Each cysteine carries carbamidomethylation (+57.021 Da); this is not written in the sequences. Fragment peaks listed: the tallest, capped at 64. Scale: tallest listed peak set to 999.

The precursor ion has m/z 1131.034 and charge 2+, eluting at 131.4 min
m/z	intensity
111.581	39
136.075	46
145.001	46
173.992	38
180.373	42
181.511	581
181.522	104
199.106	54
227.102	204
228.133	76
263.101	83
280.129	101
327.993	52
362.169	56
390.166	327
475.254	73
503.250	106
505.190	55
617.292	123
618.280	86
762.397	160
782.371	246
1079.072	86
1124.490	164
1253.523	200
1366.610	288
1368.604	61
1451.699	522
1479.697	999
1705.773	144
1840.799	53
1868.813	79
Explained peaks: 280.129 y2 +NF, 782.371 y6, 762.397 b6, 1124.490 b9 +SCD, 1253.523 b10 +E, 1366.610 b11 +L, 1479.697 b12 +I, 1705.773 b14 +PE, 263.101 y2-NH3, 1840.799 y15-H2O, 1451.699 a12, 199.106 internal PE-CO, 227.102 internal PE, 228.133 internal LN, 390.166 internal PEY, 503.250 internal IPEY, 617.292 internal PEYLN, 136.075 imm. Y
Possible peptides: {"RVFIMDSCDELIPEYLNF": 0.90}
Formula: C102H153N23O31S2
Calculated monoisotopic mass: 2260.0544 Da
Intensity explained: 74%
Bonds covered: 7 of 17
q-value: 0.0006
Neutral mass: 2260.053 Da
Order not fixed by the main ion series: R1-D6, S7-D9, P13-E14, Y15-L16, N17-F18

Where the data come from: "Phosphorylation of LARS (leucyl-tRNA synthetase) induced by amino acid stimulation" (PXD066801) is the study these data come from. Organism(s): Homo sapiens. Sample details: strain: HEK293T; material: cells; genotype: overexpression of FLAG-tagged LARS; extract: anti-FLAG affinity purification, in-gel digest of LARS band. Protease used: trypsin. The mass spectrometer used for acquisition was Orbitrap Eclipse.